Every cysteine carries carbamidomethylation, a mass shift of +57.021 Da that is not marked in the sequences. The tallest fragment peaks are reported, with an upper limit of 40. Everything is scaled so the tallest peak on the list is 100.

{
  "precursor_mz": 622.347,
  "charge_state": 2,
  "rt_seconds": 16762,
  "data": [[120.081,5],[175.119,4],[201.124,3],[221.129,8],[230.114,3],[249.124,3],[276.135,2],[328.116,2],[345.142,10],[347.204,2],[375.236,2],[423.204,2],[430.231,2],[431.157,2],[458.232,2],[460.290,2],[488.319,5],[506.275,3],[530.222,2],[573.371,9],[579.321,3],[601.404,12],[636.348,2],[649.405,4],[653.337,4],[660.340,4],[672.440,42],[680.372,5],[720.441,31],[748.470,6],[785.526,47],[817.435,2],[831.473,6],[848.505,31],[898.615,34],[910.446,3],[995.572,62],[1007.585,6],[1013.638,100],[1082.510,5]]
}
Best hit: TFFQFLLATR - 0.99
Modifications: none; Formula: C61H90N14O14; Intensity explained: 34%; Bond coverage: 7 of 9; Protein: Proteasome activator Blm10 mid region domain-containing protein (BN1205_102980, B9QJE8); Protein's organism: Toxoplasma gondii; Precursor neutral mass: 1242.679 Da; Order not shown by the fragments: T1-F2, A8-T9
Annotation: imm F (120.081), y1 (175.119), a2 (221.129), b2 (249.124), y3 (347.204), FFQ internal (423.204), y4 (460.290), y5 (573.371), y6 (720.441), y7-NH3 (831.473), y7 (848.505), y8 (995.572)
Probable co-eluting peptide: TQDLLALLSLR (2+), giving b2 (230.114), b3 (345.142), y3 (375.236), y4 (488.319), y5 (601.404), y6 (672.440), y7 (785.526), y8 (898.615), y9 (1013.638)

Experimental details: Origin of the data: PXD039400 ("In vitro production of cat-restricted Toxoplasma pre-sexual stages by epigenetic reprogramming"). The study covers Homo sapiens and Toxoplasma gondii RH. The digesting enzyme was trypsin. Mass spectrometer used: Q Exactive HF.